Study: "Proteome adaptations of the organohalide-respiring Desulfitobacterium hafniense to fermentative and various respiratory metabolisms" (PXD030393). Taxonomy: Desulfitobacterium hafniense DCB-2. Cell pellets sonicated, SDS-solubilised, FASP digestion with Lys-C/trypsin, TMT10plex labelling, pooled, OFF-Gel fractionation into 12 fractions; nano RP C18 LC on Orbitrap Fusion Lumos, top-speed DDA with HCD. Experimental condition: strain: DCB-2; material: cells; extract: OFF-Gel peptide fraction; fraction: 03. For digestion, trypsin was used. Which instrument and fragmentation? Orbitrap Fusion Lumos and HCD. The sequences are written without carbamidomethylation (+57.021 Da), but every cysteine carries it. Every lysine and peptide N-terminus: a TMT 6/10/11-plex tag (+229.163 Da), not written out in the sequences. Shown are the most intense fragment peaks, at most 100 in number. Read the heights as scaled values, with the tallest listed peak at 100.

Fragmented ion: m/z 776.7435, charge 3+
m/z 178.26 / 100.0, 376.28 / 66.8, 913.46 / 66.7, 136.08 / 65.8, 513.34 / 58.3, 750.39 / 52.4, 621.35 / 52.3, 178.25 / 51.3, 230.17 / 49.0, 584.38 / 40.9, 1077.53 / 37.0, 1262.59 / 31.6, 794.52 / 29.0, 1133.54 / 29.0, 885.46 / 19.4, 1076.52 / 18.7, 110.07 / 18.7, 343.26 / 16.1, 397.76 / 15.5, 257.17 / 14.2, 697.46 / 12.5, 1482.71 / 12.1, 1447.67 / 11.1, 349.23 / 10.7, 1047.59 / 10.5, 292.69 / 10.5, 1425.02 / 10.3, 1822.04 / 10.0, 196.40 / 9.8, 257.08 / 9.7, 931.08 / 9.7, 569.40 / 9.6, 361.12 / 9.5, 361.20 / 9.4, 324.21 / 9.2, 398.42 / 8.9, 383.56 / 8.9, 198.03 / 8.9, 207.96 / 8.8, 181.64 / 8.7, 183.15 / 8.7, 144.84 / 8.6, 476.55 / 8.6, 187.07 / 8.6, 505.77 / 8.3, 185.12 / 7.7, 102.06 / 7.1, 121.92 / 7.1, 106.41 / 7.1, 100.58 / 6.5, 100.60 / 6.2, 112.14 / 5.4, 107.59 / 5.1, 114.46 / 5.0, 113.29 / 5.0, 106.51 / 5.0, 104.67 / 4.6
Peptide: LYDEYYGEANSPLAHK
Probability: 99%
Competing matches: none in contention
Explained intensity: 61%
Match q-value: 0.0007
Order not fixed by the main ion series: Y2-D3, A9-N10
Fragment matches: 102.06 -> E immonium | 110.07 -> H immonium | 136.08 -> Y immonium | 187.07 -> int GE | 230.17 -> intact tag | 257.17 -> y(2)++ | 292.69 -> y(3)++ | 343.26 -> b(1) | 349.23 -> y(4)++ | 376.28 -> y(1) | 397.76 -> y(5)++ | 513.34 -> y(2) | 584.38 -> y(3) | 621.35 -> b(3) | 697.46 -> y(4) | 750.39 -> b(4) | 794.52 -> y(5) | 885.46 -> a(5) | 913.46 -> b(5) | 1076.52 -> b(6) | 1133.54 -> b(7) | 1262.59 -> b(8) | 1447.67 -> b(10)